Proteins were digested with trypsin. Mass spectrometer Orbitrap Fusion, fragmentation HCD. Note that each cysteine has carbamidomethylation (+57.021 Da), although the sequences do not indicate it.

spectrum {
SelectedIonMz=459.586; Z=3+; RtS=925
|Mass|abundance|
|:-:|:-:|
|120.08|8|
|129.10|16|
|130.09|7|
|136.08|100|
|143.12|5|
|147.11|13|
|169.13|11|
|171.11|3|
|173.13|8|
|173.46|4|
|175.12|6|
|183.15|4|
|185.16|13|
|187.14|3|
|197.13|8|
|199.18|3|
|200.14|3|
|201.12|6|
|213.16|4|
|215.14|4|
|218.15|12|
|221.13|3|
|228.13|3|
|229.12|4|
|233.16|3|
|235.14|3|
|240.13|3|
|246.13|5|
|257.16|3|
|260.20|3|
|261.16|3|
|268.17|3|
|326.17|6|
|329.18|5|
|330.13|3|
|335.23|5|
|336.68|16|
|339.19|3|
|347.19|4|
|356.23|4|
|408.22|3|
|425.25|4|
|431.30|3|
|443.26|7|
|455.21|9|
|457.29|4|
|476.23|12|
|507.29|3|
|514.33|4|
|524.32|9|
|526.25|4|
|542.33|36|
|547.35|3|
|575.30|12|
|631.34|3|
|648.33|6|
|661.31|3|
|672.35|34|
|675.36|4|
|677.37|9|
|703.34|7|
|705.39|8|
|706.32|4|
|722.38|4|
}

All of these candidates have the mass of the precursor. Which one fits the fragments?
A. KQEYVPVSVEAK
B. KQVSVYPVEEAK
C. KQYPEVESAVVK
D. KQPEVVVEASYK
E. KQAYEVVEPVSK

Pick B, KQVSVYPVEEAK. The b and y ions that match come to 5 for A, 12 for B, 3 for C, 2 for D and 2 for E.

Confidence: 0.99
Matched peaks: 120.08 -> b2-H2O 2+ | 129.10 -> y1-H2O | 130.09 -> y1-NH3 | 136.08 -> immonium Y | 147.11 -> y1 | 169.13 -> PV-CO internal | 197.13 -> PV internal | 200.14 -> y2-H2O | 201.12 -> y2-NH3 | 218.15 -> y2 | 228.13 -> QV internal | 229.12 -> VE internal | 240.13 -> b2-NH3 | 257.16 -> b2 | 326.17 -> PVE internal | 329.18 -> y3-H2O | 330.13 -> EEA internal | 336.68 -> y6 2+ | 347.19 -> y3 | 356.23 -> b3 | 425.25 -> b4-H2O | 443.26 -> b4 | 455.21 -> PVEE internal | 476.23 -> y4 | 514.33 -> a5 | 524.32 -> b5-H2O | 526.25 -> PVEEA internal | 542.33 -> b5 | 575.30 -> y5 | 672.35 -> y6 | 705.39 -> b6